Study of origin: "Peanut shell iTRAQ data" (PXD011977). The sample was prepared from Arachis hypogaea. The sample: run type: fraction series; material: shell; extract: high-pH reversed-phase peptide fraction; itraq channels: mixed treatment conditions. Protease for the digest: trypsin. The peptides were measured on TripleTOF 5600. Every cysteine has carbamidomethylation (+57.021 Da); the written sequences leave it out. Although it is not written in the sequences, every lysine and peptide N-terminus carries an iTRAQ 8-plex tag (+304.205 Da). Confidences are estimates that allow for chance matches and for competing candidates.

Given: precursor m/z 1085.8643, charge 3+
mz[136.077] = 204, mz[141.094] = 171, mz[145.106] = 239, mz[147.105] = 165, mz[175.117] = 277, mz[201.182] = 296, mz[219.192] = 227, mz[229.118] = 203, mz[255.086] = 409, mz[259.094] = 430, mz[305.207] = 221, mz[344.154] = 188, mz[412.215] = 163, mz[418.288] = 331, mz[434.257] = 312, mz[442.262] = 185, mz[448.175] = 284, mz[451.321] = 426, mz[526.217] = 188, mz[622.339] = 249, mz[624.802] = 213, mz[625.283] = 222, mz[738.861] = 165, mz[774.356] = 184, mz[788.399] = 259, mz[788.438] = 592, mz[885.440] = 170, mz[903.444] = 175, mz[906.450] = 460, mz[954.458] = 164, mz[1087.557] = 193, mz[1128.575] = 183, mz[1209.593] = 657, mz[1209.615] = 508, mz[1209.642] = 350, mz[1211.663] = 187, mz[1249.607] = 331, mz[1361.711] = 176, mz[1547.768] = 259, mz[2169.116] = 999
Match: HYTEALDDLNAAIEADPNLSEAYLFR (90%)
Mods: only the fixed ones
Chemical formula: C138[13C]7H219N36[15N]O48
Theoretical neutral mass: 3254.6038 Da
Matched intensity: 17%
Cleavages seen: 5 of 25
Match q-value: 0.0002
Stretches of unproven order: H1-A5, L6-N10, A11-D16, P17-L19, S20-F25
Fragment ions:
mz,ion
136.077,immonium Y
175.117,y1
412.215,PNLS internal
738.861,b10++
885.440,y7
906.450,b5
1209.615,y10